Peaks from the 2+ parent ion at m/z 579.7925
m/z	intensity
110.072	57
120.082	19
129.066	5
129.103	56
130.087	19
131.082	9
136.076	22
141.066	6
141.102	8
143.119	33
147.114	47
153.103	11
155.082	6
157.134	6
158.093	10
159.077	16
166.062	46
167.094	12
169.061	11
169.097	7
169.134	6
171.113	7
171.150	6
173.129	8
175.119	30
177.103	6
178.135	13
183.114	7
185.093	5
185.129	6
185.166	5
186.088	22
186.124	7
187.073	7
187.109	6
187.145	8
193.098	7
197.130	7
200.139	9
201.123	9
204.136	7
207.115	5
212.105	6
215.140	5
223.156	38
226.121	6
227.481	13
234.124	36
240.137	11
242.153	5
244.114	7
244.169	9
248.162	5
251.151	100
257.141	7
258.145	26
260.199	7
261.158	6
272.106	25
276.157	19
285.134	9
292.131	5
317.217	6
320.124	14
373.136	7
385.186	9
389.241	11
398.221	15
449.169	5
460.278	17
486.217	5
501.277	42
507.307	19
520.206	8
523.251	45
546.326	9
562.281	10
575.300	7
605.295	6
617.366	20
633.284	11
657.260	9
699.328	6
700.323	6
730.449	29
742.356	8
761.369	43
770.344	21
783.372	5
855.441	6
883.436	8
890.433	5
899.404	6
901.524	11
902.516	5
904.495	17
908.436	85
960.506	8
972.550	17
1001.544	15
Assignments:
147.114: y(1)+
276.157: y(2)+
389.241: y(3)+
460.278: y(4)+
575.300: y(5)+
761.369: y(7)+
908.436: y(8)+
523.251: y(9)++
251.151: b(2)+
398.221: b(3)+
770.344: b(7)+
883.436: b(8)+
129.103: y(1)-H2O+
130.087: y(1)-NH3+
258.145: y(2)-H2O+
890.433: y(8)-H2O+
223.156: a(2)+
742.356: a(7)+
855.441: a(8)+
373.136: int GEDA
449.169: int FGED
110.072: imm H
120.082: imm F
Suggested sequence: LHFGEDALEK
Match probability: 99%
Also possible: nothing close
Modifications: none
Formula: C52H79N13O17
Calculated mass: 1157.5717 Da
Explained intensity: 44%
Backbone bonds with an ion: 8 of 9
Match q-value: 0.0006

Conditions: The digestion used trypsin. MS instrument: Q Exactive HF | fragmentation: HCD.